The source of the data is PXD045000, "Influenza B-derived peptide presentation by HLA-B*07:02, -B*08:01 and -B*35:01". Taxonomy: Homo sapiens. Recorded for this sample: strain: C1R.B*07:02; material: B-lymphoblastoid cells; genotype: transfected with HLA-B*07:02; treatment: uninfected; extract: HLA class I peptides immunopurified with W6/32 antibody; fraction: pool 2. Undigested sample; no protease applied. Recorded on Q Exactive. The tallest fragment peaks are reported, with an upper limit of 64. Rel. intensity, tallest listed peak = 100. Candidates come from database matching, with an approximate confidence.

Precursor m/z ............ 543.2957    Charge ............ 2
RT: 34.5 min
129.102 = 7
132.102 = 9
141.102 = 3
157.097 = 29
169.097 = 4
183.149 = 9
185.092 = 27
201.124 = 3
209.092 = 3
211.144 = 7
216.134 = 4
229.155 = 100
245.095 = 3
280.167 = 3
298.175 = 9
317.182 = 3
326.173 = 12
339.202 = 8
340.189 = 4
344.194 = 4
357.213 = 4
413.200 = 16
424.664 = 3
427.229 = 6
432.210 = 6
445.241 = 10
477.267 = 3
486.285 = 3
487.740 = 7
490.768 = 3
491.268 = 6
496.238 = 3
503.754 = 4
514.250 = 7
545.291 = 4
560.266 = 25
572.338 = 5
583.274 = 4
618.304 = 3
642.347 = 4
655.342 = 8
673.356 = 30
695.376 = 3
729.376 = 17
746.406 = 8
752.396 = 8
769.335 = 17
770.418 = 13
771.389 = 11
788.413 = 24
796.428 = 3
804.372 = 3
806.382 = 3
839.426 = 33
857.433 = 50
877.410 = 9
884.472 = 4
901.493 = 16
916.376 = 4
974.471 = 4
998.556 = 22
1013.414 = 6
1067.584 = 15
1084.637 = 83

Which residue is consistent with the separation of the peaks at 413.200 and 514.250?
A difference of 101.050 is observed; it matches threonine (T), residue mass 101.048.

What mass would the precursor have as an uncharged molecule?
Applying (m/z − 1.00728) × 2 yields 1084.577 Da.

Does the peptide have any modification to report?
No, none to report.

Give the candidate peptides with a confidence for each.
  SPLDTSKQPL (high)

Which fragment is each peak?
- y1, 132.102
- a2, 157.097
- b2, 185.092
- y2-H2O, 211.144
- internal SK, 216.134
- y2, 229.155
- b3-H2O, 280.167
- b3, 298.175
- internal TSK, 317.182
- internal PLD, 326.173
- y3-H2O, 339.202
- y3-NH3, 340.189
- internal SKQ, 344.194
- y3, 357.213
- b4, 413.200
- internal DTSK, 432.210
- internal TSKQ, 445.241
- y9-H2O(2+), 490.768
- y9-NH3(2+), 491.268
- b5-H2O, 496.238
- b5, 514.250
- y5, 572.338
- b6-H2O, 583.274
- internal PLDTSK, 642.347
- b7, 729.376
- y7-NH3, 771.389
- y7, 788.413
- b8-H2O, 839.426
- b8, 857.433
- y8-NH3, 884.472
- y8, 901.493
- y9, 998.556

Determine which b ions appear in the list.
b2, b3, b4, b5, b7 and b8.

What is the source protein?
Solute carrier organic anion transporter family member 4A1 (SLCO4A1, Q96BD0), residues 50 to 59.

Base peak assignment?
The peak at m/z 229.155 comes from y2, that is, the last 2 residues (PL), charge 1+.